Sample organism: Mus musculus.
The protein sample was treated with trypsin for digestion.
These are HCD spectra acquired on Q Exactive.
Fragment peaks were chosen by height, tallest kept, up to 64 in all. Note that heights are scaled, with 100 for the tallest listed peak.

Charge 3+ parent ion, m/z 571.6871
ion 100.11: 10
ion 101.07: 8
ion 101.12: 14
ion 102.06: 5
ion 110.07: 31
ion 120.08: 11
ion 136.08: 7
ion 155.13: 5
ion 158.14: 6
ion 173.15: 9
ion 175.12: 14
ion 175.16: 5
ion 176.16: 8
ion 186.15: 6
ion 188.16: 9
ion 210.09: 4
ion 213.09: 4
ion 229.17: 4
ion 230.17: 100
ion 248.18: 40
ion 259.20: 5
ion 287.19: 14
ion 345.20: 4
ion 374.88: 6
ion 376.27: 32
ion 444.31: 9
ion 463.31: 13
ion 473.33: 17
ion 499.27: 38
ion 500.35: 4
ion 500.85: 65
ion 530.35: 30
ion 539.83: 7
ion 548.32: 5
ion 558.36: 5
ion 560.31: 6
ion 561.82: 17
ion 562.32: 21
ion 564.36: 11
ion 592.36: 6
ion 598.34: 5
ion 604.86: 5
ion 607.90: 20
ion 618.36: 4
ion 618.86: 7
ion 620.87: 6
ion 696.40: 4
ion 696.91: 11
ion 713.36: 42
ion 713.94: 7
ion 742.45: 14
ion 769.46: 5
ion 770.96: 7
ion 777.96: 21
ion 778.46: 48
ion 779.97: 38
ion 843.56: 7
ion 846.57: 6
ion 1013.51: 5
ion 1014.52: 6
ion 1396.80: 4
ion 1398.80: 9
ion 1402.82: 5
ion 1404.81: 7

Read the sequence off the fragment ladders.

Neutral precursor mass: 1712.039 Da, from m/z 571.6871 at charge 3+.

y series, C-terminal residue first, counted from water plus a proton (19.018):
y1 376.27: +357.25 = K(+229.16)
y2 473.33: +97.06 = P
y3 530.35: +57.02 = G
Going from the last y ion to the whole peptide (MH+): 1182.70 = a gap of unknown composition

b-ion ladder, read starting at the N-terminus, from a single proton (1.007):
b1 287.19: +286.18 = G with the terminal +229.16
b3 499.27: +212.08 = possibly D + P (order not shown)
b4 598.34: +99.07 = V
b5 713.36: +115.02 = D

b 713.36 plus y 530.35 differs from the neutral mass plus two protons by 470.34 = possibly K(+229.16) + L/I (order not shown)

Sequence with mass gaps: [TMT6plex]-G[212.08]VD[470.34]GPK[TMT6plex].

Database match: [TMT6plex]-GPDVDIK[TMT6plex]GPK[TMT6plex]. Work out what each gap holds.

212.08 = PD (calculated 212.080)
470.34 = IK[TMT6plex] (calculated 470.342)
Calculated mass 1712.044 Da; observed 1712.039 Da.

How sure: 99%
Peak identities: 376.27 -> y1, 473.33 -> y2, 530.35 -> y3, 444.31 -> y4^2, 500.85 -> y5^2, 558.36 -> y6^2, 607.90 -> y7^2, 713.94 -> y9^2, 287.19 -> b1, 499.27 -> b3, 598.34 -> b4, 713.36 -> b5, 592.36 -> b7^2, 620.87 -> b8^2, 259.20 -> a1, 230.17 -> intact tag